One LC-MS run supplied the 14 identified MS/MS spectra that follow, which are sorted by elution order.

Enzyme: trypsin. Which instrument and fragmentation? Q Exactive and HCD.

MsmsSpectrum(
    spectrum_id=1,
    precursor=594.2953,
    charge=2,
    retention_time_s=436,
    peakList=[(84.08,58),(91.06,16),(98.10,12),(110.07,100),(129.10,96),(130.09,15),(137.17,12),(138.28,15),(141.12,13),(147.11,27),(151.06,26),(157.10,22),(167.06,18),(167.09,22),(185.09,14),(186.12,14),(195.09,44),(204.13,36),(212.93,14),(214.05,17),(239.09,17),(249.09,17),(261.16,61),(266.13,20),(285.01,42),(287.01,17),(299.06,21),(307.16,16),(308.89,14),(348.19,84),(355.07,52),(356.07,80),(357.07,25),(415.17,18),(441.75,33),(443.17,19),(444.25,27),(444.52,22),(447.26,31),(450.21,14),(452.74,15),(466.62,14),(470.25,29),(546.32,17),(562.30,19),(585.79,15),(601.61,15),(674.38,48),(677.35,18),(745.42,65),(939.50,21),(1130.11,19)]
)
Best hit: TM[Oxidation]GHAGAVVSGGK
Match probability: 0.99
Other contenders: -
Chemical formula: C48H82N16O17S | Intensity explained: 62% | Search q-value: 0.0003
Explained peaks: [(110.07, "immonium H"), (129.10, "y1-H2O"), (348.19, "y4"), (745.42, "y9"), (261.16, "y3"), (84.08, "immonium K-NH3"), (674.38, "y8"), (195.09, "internal GH"), (204.13, "y2"), (441.75, "y10++"), (447.26, "y5"), (470.25, "y11++"), (147.11, "y1"), (167.09, "internal GH-CO"), (939.50, "y11"), (266.13, "internal GHA"), (443.17, "b4"), (562.30, "precursor-CH4SO++"), (415.17, "a4"), (249.09, "b2"), (546.32, "y6"), (130.09, "y1-NH3"), (585.79, "precursor-NH3++"), (186.12, "y2-H2O"), (185.09, "b2-CH4SO"), (450.21, "b5-CH4SO")]

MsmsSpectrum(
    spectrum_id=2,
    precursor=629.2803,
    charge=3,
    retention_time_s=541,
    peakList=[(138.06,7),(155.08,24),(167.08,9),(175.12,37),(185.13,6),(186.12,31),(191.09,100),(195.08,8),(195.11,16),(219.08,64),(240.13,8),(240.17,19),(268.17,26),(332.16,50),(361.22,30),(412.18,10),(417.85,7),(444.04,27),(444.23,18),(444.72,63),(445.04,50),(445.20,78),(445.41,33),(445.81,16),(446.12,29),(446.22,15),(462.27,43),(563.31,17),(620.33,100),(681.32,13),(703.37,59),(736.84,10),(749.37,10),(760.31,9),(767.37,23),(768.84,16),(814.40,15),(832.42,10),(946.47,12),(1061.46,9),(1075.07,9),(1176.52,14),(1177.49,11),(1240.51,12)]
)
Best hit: M[Oxidation]ALEGKDDNEM[Oxidation]GTTSVR
Match probability: 0.99
Other contenders: -
Chemical formula: C73H124N22O32S2 | Intensity explained: 56% | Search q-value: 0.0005
Explained peaks: [(620.33, "y6"), (191.09, "a2"), (219.08, "b2"), (703.37, "y7-CH4SO"), (332.16, "b3"), (462.27, "y4"), (175.12, "y1"), (186.12, "internal GK"), (361.22, "y3"), (268.17, "b3-CH4SO"), (155.08, "b2-CH4SO"), (767.37, "y7"), (563.31, "y5"), (768.84, "y14-H2O++"), (1240.51, "y11"), (749.37, "y7-H2O"), (832.42, "y8-CH4SO"), (185.13, "internal AL")]

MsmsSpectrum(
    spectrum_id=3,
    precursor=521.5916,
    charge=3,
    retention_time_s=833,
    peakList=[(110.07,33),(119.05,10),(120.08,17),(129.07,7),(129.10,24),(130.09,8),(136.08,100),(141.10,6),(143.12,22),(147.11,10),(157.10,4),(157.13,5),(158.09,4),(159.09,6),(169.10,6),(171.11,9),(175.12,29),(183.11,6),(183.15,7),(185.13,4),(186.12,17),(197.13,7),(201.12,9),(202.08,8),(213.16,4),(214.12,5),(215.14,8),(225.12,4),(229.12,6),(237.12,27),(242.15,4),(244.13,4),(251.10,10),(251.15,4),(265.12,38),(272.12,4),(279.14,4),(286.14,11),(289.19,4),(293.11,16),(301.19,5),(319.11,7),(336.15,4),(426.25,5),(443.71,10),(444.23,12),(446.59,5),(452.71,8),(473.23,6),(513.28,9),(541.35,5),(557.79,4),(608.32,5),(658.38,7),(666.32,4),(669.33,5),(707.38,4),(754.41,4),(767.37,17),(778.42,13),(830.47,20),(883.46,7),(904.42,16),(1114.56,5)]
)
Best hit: VADYPIHTQFTDR
Match probability: 0.99
Other contenders: -
Chemical formula: C70H103N19O22 | Intensity explained: 42% | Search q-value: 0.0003
Explained peaks: [(136.08, "immonium Y"), (110.07, "immonium H"), (175.12, "y1"), (143.12, "a2"), (767.37, "y6"), (120.08, "immonium F"), (904.42, "y7"), (286.14, "b3"), (443.71, "y7-H2O++"), (171.11, "b2"), (452.71, "y7++"), (1114.56, "y9"), (666.32, "y5"), (251.15, "internal IH"), (158.09, "y1-NH3"), (557.79, "y9++")]

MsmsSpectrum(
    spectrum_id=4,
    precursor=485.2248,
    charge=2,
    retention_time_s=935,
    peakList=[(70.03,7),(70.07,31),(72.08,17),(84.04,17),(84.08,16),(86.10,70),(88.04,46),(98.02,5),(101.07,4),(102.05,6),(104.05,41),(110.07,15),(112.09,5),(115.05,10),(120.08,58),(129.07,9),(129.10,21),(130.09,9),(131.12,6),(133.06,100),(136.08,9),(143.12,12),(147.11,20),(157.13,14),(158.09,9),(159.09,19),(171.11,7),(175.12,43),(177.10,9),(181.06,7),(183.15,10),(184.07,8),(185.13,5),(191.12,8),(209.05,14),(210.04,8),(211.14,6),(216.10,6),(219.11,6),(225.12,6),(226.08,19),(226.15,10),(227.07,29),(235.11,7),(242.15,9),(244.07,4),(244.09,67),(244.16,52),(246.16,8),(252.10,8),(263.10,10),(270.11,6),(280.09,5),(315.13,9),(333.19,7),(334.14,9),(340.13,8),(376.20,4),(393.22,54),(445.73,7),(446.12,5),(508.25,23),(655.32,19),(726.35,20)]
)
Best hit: DQAFDFAR
Match probability: 0.99
Other contenders: -
Chemical formula: C43H60N12O14 | Intensity explained: 40% | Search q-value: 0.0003
Explained peaks: [(244.09, "b2"), (120.08, "immonium F"), (393.22, "y3"), (88.04, "a1"), (175.12, "y1"), (227.07, "b2-NH3"), (508.25, "y4"), (726.35, "y6"), (226.08, "b2-H2O"), (655.32, "y5"), (84.04, "immonium Q-NH3"), (334.14, "internal AFD"), (158.09, "y1-NH3"), (315.13, "b3"), (246.16, "y2"), (216.10, "a2"), (112.09, "immonium R-NH3"), (376.20, "y3-NH3"), (101.07, "immonium Q")]

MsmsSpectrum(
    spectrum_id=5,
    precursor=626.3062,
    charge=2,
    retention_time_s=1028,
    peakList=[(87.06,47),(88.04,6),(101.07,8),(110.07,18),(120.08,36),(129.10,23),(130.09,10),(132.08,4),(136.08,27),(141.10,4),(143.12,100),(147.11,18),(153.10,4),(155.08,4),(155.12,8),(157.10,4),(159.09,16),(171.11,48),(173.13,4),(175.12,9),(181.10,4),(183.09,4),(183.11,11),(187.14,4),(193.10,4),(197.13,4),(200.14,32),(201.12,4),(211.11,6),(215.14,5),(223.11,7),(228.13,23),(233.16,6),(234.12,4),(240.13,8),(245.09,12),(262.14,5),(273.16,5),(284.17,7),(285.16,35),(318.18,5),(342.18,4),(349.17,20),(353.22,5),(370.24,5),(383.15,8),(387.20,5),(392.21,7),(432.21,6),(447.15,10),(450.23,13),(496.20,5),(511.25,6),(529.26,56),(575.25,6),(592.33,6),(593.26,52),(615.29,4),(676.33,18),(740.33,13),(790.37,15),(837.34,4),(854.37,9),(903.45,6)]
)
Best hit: GLNLNFPM[Oxidation]SDK
Match probability: 0.99
Other contenders: -
Chemical formula: C54H86N14O18S | Intensity explained: 70% | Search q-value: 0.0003
Explained peaks: [(143.12, "a2"), (529.26, "y5-CH4SO"), (593.26, "y5"), (171.11, "b2"), (87.06, "immonium N"), (120.08, "immonium F"), (285.16, "b3"), (200.14, "internal LN-CO"), (129.10, "y1-H2O"), (228.13, "internal LN"), (349.17, "y3"), (676.33, "y6-CH4SO"), (147.11, "y1"), (790.37, "y7-CH4SO"), (740.33, "y6"), (245.09, "internal PM[Oxidation]"), (130.09, "y1-NH3"), (447.15, "internal PM[Oxidation]SD"), (854.37, "y7"), (88.04, "immonium D"), (575.25, "y5-H2O"), (432.21, "y4-CH4SO"), (903.45, "y8-CH4SO"), (262.14, "y2"), (496.20, "y4"), (153.10, "b2-H2O"), (342.18, "internal NLN")]

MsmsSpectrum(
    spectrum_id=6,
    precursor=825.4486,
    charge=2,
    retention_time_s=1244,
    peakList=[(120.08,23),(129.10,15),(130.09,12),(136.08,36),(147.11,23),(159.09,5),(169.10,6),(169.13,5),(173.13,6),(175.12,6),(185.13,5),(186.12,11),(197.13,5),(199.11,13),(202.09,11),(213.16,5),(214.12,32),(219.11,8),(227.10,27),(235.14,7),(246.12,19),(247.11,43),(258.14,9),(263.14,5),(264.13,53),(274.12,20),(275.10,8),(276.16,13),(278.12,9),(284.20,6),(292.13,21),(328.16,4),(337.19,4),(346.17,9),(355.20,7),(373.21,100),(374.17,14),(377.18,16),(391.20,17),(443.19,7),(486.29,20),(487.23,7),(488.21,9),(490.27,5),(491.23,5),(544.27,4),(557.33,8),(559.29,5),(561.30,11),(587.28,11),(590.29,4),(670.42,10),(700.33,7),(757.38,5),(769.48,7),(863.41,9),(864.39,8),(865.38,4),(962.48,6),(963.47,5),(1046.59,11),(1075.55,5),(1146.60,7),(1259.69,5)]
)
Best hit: QYVNVNYVLALPEK
Match probability: 0.99
Other contenders: -
Chemical formula: C77H120N18O22 | Intensity explained: 77% | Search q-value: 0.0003
Explained peaks: [(373.21, "y3"), (264.13, "a2"), (136.08, "immonium Y"), (214.12, "internal VN"), (227.10, "internal PE"), (147.11, "y1"), (292.13, "b2"), (486.29, "y4"), (274.12, "b2-H2O"), (391.20, "b3"), (377.18, "internal YVN"), (129.10, "y1-H2O"), (374.17, "b3-NH3"), (276.16, "y2"), (199.11, "internal PE-CO"), (130.09, "y1-NH3"), (186.12, "internal VN-CO"), (1046.59, "y9"), (587.28, "b5-NH3"), (670.42, "y6"), (278.12, "internal NY"), (258.14, "y2-H2O"), (863.41, "b7-H2O"), (488.21, "b4-NH3"), (275.10, "b2-NH3"), (557.33, "y5"), (864.39, "b7-NH3"), (1146.60, "b10-H2O"), (355.20, "y3-H2O"), (700.33, "b6-H2O"), (487.23, "b4-H2O"), (769.48, "y7"), (235.14, "internal YV-CO"), (962.48, "b8-H2O"), (284.20, "internal VLA"), (1259.69, "y11"), (185.13, "internal LA"), (263.14, "internal YV"), (213.16, "internal VL"), (490.27, "internal NYVL"), (963.47, "b8-NH3"), (1075.55, "b9-H2O"), (491.23, "internal NVNY"), (328.16, "internal NVN")]

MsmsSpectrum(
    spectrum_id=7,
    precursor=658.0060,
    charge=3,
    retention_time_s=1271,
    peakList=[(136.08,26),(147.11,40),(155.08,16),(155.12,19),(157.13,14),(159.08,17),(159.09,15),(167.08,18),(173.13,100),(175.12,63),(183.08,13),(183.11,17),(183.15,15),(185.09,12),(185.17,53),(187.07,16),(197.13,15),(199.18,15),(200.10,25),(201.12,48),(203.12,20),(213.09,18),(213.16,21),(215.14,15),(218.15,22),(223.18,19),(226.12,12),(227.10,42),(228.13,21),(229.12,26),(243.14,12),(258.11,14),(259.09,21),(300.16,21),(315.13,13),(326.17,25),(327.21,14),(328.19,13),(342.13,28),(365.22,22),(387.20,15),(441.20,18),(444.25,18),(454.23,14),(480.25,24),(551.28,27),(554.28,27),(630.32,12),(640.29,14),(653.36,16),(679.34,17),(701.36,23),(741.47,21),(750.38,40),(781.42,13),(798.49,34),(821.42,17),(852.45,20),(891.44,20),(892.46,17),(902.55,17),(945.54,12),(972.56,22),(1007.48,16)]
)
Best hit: IVDPEVQALDAAAQADFAK
Match probability: 0.99
Other contenders: -
Chemical formula: C87H138N22O30 | Intensity explained: 44% | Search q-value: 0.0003
Explained peaks: [(185.17, "a2"), (201.12, "y2-NH3"), (147.11, "y1"), (750.38, "y7"), (342.13, "internal DPE"), (551.28, "y5"), (554.28, "b5"), (326.17, "internal PEV"), (480.25, "y4"), (701.36, "y14-NH3++"), (218.15, "y2"), (365.22, "y3"), (300.16, "internal ALD"), (213.16, "b2"), (852.45, "b8"), (441.20, "internal VDPE"), (821.42, "y8"), (679.34, "y6"), (183.11, "y3++"), (892.46, "y9"), (653.36, "b6"), (1007.48, "y10"), (258.11, "internal DAA"), (454.23, "internal PEVQ"), (315.13, "internal QAD"), (781.42, "b7"), (328.19, "b3")]

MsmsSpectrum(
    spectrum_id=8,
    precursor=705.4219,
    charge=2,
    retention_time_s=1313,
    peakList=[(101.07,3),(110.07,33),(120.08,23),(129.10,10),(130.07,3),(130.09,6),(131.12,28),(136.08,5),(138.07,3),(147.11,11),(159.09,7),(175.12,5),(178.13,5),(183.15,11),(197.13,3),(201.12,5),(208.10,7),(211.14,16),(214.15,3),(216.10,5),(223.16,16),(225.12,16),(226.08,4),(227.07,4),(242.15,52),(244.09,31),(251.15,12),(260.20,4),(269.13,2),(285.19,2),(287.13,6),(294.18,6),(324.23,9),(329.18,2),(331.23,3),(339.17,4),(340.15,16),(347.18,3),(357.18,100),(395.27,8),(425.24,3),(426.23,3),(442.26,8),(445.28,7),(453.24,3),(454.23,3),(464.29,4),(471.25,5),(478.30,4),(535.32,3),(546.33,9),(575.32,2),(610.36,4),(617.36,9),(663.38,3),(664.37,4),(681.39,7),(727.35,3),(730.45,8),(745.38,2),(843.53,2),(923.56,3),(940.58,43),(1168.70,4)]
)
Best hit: LQDIPLLATNALK
Match probability: 0.99
Other contenders: -
Chemical formula: C64H112N16O19 | Intensity explained: 65% | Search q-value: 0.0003
Explained peaks: [(357.18, "b3"), (242.15, "b2"), (940.58, "y9"), (244.09, "internal QD"), (225.12, "b2-NH3"), (211.14, "internal IP"), (340.15, "b3-NH3"), (147.11, "y1"), (183.15, "internal IP-CO"), (129.10, "y1-H2O"), (617.36, "y6"), (546.33, "y5"), (324.23, "internal IPL"), (395.27, "internal PLLA"), (730.45, "y7"), (445.28, "y4"), (130.09, "y1-NH3"), (287.13, "internal ATN"), (216.10, "internal TN"), (610.36, "internal PLLATN"), (339.17, "b3-H2O"), (260.20, "y2"), (1168.70, "y11"), (101.07, "immonium Q"), (923.56, "y9-NH3"), (454.23, "internal QDIP"), (214.15, "a2"), (663.38, "b6-NH3"), (331.23, "y3"), (843.53, "y8"), (269.13, "internal ATN-H2O"), (329.18, "a3")]

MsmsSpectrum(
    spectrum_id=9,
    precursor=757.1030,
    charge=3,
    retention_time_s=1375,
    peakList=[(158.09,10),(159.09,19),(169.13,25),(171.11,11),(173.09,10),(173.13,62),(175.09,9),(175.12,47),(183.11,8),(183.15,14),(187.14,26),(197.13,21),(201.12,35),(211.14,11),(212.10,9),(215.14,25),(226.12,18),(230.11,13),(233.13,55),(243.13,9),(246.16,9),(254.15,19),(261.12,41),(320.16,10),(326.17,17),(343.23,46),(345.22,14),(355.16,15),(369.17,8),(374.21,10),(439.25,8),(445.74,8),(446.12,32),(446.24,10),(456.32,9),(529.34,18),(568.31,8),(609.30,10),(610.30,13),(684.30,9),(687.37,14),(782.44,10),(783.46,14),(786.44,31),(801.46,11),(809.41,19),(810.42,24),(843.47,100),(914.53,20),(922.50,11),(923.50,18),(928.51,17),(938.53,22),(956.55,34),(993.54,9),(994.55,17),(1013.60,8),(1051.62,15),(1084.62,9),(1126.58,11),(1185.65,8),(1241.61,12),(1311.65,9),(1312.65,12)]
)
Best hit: KVPVETFLVATQIGGAEALVAR
Match probability: 0.99
Other contenders: -
Chemical formula: C103H173N27O30 | Intensity explained: 32% | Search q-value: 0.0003
Explained peaks: [(843.47, "y9"), (175.12, "y1"), (956.55, "y10"), (786.44, "y8"), (938.53, "y10-H2O"), (914.53, "b8"), (529.34, "y5"), (923.50, "y18++"), (326.17, "internal PVE"), (687.37, "internal PVETFL"), (801.46, "b7"), (211.14, "b2-NH3"), (158.09, "y1-NH3"), (246.16, "y2"), (1084.62, "b10"), (1013.60, "b9"), (1185.65, "y12")]

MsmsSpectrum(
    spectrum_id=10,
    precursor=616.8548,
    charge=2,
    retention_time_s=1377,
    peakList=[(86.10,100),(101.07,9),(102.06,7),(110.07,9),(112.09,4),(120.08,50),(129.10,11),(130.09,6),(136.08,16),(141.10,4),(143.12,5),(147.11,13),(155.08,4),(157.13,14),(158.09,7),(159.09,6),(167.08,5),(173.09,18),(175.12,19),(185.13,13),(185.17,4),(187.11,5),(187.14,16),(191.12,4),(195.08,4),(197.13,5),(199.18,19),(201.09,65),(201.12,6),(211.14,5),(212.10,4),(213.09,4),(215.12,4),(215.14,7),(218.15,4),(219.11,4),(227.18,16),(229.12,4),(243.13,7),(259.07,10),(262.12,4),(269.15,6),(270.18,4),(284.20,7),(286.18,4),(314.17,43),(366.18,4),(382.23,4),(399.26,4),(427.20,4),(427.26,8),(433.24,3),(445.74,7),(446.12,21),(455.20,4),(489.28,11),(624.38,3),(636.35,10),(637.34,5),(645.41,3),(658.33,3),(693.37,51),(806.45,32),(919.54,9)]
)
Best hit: AELLLGFGSLGR
Match probability: 0.99
Other contenders: -
Chemical formula: C56H93N15O16 | Intensity explained: 66% | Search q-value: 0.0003
Explained peaks: [(86.10, "immonium L/I"), (201.09, "b2"), (693.37, "y7"), (120.08, "immonium F"), (314.17, "b3"), (806.45, "y8"), (199.18, "internal LL-CO"), (175.12, "y1"), (173.09, "a2"), (227.18, "internal LL"), (489.28, "y5"), (636.35, "y6"), (919.54, "y9"), (427.26, "b4"), (284.20, "internal LLG"), (215.14, "internal EL-CO"), (102.06, "immonium E"), (243.13, "internal EL"), (158.09, "y1-NH3"), (201.12, "internal SL"), (262.12, "internal GFG"), (112.09, "immonium R-NH3"), (286.18, "a3"), (399.26, "a4"), (215.12, "y2-NH3")]

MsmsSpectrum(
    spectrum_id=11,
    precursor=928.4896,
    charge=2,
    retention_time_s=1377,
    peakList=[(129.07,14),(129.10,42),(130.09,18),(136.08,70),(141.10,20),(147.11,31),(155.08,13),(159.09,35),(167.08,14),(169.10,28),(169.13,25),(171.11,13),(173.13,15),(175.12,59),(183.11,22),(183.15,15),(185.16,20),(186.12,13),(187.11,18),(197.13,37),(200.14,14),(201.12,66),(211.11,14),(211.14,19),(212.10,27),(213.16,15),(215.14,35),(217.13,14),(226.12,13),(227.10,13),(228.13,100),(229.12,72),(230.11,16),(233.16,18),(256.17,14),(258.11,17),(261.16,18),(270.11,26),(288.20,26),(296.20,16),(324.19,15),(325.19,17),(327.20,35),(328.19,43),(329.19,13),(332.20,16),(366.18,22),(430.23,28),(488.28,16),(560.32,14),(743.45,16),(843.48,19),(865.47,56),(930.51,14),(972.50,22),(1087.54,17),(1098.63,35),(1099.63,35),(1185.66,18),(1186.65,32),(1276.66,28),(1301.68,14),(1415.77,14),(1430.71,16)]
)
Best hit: LNVVEDTIENQIAELR
Match probability: 0.99
Other contenders: -
Chemical formula: C79H134N22O29 | Intensity explained: 23% | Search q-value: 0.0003
Explained peaks: [(228.13, "b2"), (175.12, "y1"), (328.19, "internal VVE"), (327.20, "b3"), (1186.65, "y10"), (288.20, "y2"), (972.50, "y8"), (488.28, "y4"), (1430.71, "y12"), (211.11, "b2-NH3"), (200.14, "a2")]

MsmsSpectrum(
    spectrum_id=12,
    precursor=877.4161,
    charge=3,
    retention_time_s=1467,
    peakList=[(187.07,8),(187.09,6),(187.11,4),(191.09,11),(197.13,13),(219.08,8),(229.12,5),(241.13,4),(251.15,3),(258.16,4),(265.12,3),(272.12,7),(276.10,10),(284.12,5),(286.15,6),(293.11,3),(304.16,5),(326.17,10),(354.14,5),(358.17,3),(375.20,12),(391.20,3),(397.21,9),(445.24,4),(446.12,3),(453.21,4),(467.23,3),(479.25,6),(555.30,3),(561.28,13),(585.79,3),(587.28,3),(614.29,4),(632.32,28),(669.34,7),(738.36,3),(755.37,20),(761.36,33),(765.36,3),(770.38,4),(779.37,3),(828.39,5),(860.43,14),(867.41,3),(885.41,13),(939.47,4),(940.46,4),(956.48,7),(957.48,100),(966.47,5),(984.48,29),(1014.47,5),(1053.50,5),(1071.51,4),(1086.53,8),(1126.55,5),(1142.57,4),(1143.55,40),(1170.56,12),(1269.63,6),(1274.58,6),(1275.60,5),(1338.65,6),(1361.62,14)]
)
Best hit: GVDFIHTDVWVSMGEPVEAWAER
Match probability: 0.99
Other contenders: -
Chemical formula: C119H172N30O36S | Intensity explained: 84% | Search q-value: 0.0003
Explained peaks: [(957.48, "y8"), (1143.55, "y10"), (761.36, "y6"), (984.48, "b9"), (632.32, "y5"), (860.43, "y7"), (1361.62, "y12"), (197.13, "internal PV"), (885.41, "b8"), (561.28, "y4"), (1170.56, "b10"), (375.20, "y3"), (191.09, "internal SM-CO"), (326.17, "b6-H2O++"), (276.10, "internal SMG"), (397.21, "internal PVEA"), (219.08, "internal SM"), (187.07, "internal GE"), (1086.53, "y9"), (669.34, "b6"), (272.12, "b3"), (956.48, "a9"), (1269.63, "b11"), (1274.58, "y11"), (1338.65, "b12-H2O"), (479.25, "y8++"), (286.15, "y2-H2O"), (966.47, "b9-H2O"), (828.39, "b15-H2O++"), (354.14, "internal HTD"), (304.16, "y2"), (284.12, "internal GEP"), (229.12, "internal VE"), (187.11, "internal VS"), (940.46, "y8-NH3"), (1142.57, "a10"), (453.21, "internal HTDV"), (770.38, "b7"), (939.47, "y8-H2O"), (358.17, "y3-NH3"), (585.79, "b10++"), (867.41, "b8-H2O"), (251.15, "internal IH")]

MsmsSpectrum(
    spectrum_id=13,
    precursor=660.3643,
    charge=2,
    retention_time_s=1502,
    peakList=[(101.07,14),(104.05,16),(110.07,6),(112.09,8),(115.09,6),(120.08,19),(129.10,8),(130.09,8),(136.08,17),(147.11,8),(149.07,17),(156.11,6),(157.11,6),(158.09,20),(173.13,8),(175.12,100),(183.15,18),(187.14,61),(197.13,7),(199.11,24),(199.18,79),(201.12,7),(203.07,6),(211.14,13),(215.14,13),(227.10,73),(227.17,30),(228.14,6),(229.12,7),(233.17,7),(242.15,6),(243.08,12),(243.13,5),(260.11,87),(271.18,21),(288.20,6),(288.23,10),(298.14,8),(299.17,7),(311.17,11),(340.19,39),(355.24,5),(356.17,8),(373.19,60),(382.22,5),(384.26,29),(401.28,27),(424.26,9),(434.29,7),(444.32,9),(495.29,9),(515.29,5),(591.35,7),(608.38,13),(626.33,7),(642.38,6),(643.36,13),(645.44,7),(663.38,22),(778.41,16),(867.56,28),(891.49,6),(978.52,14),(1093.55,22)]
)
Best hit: LLDSLDFDLLR
Match probability: 0.99
Other contenders: -
Chemical formula: C60H98N14O19 | Intensity explained: 36% | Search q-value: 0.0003
Explained peaks: [(175.12, "y1"), (199.18, "a2"), (227.17, "b2"), (384.26, "y3-NH3"), (401.28, "y3"), (663.38, "y5"), (1093.55, "y9"), (271.18, "y2-NH3"), (158.09, "y1-NH3"), (120.08, "immonium F"), (778.41, "y6"), (978.52, "y8"), (112.09, "immonium R-NH3"), (288.20, "y2"), (891.49, "y7"), (157.11, "y1-H2O")]

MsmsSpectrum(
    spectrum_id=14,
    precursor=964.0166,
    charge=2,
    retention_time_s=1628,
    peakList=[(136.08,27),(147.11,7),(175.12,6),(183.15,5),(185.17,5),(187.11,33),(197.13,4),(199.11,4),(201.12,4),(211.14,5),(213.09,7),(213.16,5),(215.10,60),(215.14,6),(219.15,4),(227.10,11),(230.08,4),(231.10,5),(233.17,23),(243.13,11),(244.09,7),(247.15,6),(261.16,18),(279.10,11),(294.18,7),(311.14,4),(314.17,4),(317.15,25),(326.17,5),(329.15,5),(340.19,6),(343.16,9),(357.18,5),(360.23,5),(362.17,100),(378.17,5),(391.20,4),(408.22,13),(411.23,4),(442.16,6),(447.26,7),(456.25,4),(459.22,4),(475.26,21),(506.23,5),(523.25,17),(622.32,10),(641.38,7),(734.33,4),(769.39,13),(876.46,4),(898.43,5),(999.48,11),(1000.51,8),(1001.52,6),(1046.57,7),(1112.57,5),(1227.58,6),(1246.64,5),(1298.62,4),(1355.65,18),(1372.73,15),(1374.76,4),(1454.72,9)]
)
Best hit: IEVPEIAEGLIEVMAASR
Match probability: 0.90
Other contenders: -
Chemical formula: C84H143N21O28S | Intensity explained: 6% | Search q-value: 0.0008
Explained peaks: [(243.13, "b2"), (1046.57, "y10"), (215.14, "a2"), (175.12, "y1"), (1246.64, "y12"), (1374.76, "b13-H2O"), (876.46, "y8")]